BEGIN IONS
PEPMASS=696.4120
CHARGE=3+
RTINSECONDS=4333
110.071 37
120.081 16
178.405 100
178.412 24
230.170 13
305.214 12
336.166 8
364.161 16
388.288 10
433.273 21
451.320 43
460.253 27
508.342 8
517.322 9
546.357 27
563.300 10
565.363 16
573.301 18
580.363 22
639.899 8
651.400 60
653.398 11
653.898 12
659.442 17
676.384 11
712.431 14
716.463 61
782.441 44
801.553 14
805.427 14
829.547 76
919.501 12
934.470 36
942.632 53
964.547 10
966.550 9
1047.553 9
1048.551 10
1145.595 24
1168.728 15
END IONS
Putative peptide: [TMTpro]-QLLGLLPEHMAEK[TMTpro]
Match confidence: high, 99%
Runners-up: none close
PTMs: a TMTpro tag on the N-terminus and a TMTpro tag on K13
Mass error: +1.7 ppm
Explained intensity: 66%
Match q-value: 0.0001
Source protein: Transmembrane protein 201 (TMEM201, Q5SNT2)
Protein positions: 273-285
Species: Homo sapiens
Precursor neutral mass: 2086.214 Da
Marked peaks:
  110.071 immonium H
  305.214 intact tag
  364.161 internal PEH
  433.273 b1
  451.320 y1
  460.253 y5++
  546.357 b2
  573.301 y7++
  580.363 y2
  651.400 y3
  653.398 b9++
  653.898 b9++ M+1
  659.442 b3
  716.463 b4
  782.441 y4
  801.553 a5
  829.547 b5
  919.501 y5
  942.632 b6
  1048.551 y6
  1145.595 y7
  1168.728 b8

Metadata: The sample comes from Homo sapiens. Digestion was done with trypsin. Spectra were recorded on Orbitrap Fusion Lumos using HCD fragmentation.